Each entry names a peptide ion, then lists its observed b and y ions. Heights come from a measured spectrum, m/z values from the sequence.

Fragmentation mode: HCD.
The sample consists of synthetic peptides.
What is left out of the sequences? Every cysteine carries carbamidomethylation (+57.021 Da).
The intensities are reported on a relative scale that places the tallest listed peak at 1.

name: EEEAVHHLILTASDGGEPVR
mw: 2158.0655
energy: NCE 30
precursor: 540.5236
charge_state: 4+
175.119;0.23 <y1>
186.124;0.27 <y3++>
259.092;0.03 <b2>
274.187;0.04 <y2>
371.240;1.00 <y3>
473.225;0.23 <b8++>
500.283;0.12 <y4>
529.767;0.30 <b9++>
534.930;0.03 <b15+++>
557.304;0.14 <y5>
586.309;0.24 <b10++>
614.326;0.22 <y6>
636.833;0.21 <b11++>
672.351;0.12 <b12++>
715.867;0.04 <b13++>
729.353;0.11 <y7>
773.381;0.04 <b14++>
816.385;0.03 <y8>
832.358;0.04 <b7>
945.442;0.06 <b8>
1058.526;0.15 <b9>

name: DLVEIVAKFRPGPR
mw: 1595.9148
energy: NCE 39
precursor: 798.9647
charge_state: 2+
175.119;1.00 <y1>
229.118;0.55 <b2>
328.187;0.23 <b3>
426.246;0.17 <y4>
457.229;0.20 <b4>
464.777;0.06 <y8++>
570.854;0.10 <y10++>
635.375;0.06 <y11++>
669.382;0.03 <b6>
684.909;0.08 <y12++>
741.451;0.15 <y13++>
928.548;0.07 <y8>
1027.616;0.08 <y9>
1140.700;0.04 <y10>
1269.743;0.06 <y11>

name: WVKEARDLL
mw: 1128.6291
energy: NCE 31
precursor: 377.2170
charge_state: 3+
132.102;0.61 <y1>
245.186;0.03 <y2>
286.155;0.10 <b2>
385.719;0.03 <b6++>
422.748;0.40 <y7++>
443.233;0.82 <b7++>
472.282;0.13 <y8++>
499.775;0.08 <b8++>
516.314;0.09 <y4>
543.293;0.03 <b4>
587.351;0.34 <y5>
716.394;1.00 <y6>
844.489;0.12 <y7>
885.458;0.05 <b7>

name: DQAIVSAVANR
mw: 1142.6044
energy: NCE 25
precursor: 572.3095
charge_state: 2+
175.119;0.02 <y1>
244.093;0.58 <b2>
289.162;0.04 <y2>
315.130;0.99 <b3>
360.199;0.11 <y3>
428.214;0.37 <b4>
459.267;0.11 <y4>
527.282;0.10 <b5>
530.305;0.14 <y5>
614.314;0.02 <b6>
617.337;0.59 <y6>
716.405;1.00 <y7>
784.420;0.01 <b8>
829.489;0.30 <y8>
900.526;0.33 <y9>

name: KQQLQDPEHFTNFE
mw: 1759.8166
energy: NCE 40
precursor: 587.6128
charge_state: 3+
148.060;1.00 <y1>
257.161;0.11 <b2>
295.129;0.23 <y2>
385.219;0.24 <b3>
498.303;0.16 <b4>
552.775;0.23 <b9++>
626.362;0.04 <b5>
676.833;0.02 <b11++>
733.855;0.02 <b12++>
741.389;0.27 <b6>
967.484;0.19 <b8>
1104.543;0.04 <b9>

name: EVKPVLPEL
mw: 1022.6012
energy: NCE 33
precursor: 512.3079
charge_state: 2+
132.102;0.36 <y1>
229.118;0.04 <b2>
261.145;0.10 <y2>
357.213;0.05 <b3>
358.197;1.00 <y3>
382.239;0.02 <b7++>
454.266;0.05 <b4>
471.281;0.06 <y4>
553.334;0.08 <b5>
666.419;0.49 <b6>
763.471;0.02 <b7>
795.497;0.11 <y7>
892.514;0.08 <b8>

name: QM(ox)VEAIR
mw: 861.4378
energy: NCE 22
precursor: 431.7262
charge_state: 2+
175.119;0.31 <y1>
276.101;0.12 <b2>
288.203;0.23 <y2>
294.179;0.14 <y5++>
359.240;0.61 <y3>
367.697;0.07 <y6++>
375.170;0.03 <b3>
488.283;0.88 <y4>
587.351;1.00 <y5>
688.333;0.02 <b6>
734.387;0.08 <y6>

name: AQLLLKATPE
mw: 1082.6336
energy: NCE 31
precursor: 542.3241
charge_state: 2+
200.103;1.00 <b2>
245.113;0.96 <y2>
313.187;0.37 <b3>
346.161;0.06 <y3>
426.271;0.10 <b4>
545.293;0.15 <y5>
658.377;0.26 <y6>
667.450;0.01 <b6>
738.487;0.06 <b7>
771.461;0.25 <y7>
839.535;0.19 <b8>
884.545;0.32 <y8>

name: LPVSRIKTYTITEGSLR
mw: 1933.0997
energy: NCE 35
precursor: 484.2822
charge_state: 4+
175.119;0.26 <y1>
188.121;0.02 <y3++>
211.144;0.12 <b2>
216.632;0.01 <y4++>
288.203;0.10 <y2>
310.213;0.02 <b3>
331.677;0.05 <y6++>
375.235;0.12 <y3>
432.257;1.00 <y4>
448.290;0.03 <b8++>
529.821;0.02 <b9++>
553.346;0.05 <b5>
561.299;0.60 <y5>
570.798;0.01 <y10++>
575.328;0.01 <y15+++>
580.345;0.13 <b10++>
607.679;0.02 <y16+++>
636.887;0.02 <b11++>
662.347;0.51 <y6>
666.430;0.02 <b6>
775.431;0.04 <y7>
794.525;0.02 <b7>
876.479;0.02 <y8>
895.572;0.01 <b8>
1159.683;0.02 <b10>

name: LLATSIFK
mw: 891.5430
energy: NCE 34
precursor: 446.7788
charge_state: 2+
147.113;0.15 <y1>
227.175;0.22 <b2>
294.181;0.33 <y2>
298.213;0.02 <b3>
407.265;0.05 <y3>
486.292;0.02 <b5>
494.297;0.13 <y4>
595.345;0.16 <y5>
666.382;1.00 <y6>
779.466;0.33 <y7>

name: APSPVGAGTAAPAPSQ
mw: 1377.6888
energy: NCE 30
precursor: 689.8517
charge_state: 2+
147.076;0.25 <y1>
169.097;0.03 <b2>
234.108;0.21 <y2>
256.129;0.02 <b3>
331.161;1.00 <y3>
353.182;0.02 <b4>
402.198;0.04 <y4>
452.250;0.03 <b5>
499.251;0.22 <y5>
509.272;0.04 <b6>
570.288;0.05 <y6>
580.309;0.04 <b7>
637.330;0.02 <b8>
738.378;0.03 <b9>
809.415;0.09 <b10>
880.452;0.17 <b11>
927.453;0.01 <y11>
977.505;0.02 <b12>
1048.542;0.19 <b13>
1232.627;0.01 <b15>